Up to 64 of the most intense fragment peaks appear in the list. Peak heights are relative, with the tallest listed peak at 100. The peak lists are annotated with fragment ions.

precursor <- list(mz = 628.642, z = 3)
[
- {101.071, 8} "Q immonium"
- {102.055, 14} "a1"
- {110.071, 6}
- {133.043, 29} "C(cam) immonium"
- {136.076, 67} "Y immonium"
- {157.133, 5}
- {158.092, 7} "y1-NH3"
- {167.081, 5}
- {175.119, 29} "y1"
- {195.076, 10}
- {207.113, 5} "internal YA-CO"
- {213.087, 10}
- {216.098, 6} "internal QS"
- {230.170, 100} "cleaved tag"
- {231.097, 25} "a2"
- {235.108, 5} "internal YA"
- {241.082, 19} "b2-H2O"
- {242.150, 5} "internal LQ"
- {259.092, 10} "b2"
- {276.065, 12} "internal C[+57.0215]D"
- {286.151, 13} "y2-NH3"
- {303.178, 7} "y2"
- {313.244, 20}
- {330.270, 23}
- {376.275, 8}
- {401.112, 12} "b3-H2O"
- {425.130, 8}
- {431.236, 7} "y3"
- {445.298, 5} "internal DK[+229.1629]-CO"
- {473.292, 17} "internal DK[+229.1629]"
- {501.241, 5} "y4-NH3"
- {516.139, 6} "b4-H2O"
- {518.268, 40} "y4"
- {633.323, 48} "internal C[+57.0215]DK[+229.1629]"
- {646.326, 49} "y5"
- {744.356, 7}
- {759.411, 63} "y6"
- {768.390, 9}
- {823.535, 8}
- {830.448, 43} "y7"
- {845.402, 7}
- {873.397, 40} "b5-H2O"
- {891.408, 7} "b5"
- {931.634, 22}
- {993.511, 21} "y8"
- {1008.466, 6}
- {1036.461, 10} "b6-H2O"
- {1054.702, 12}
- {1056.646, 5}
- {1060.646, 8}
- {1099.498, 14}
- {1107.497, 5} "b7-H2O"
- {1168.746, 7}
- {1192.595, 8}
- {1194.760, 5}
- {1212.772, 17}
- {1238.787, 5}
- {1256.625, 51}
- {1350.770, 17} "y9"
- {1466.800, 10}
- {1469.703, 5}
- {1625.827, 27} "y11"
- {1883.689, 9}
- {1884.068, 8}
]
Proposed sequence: EEC[+57.0215]DK[+229.1629]YALQSQQR
Posterior probability: 99%
Calculated mass: 1882.9046 Da
Matched intensity: 71%
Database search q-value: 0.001
Protein's organism: Homo sapiens
Measured neutral mass: 1882.904 Da

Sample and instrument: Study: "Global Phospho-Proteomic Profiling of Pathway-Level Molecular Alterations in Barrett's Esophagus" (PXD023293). Source organism: Homo sapiens. Digestion was done with trypsin. Mass spectrometer used: Q Exactive HF-X. Fragments with a clear isotope pattern were recalculated as singly charged ions.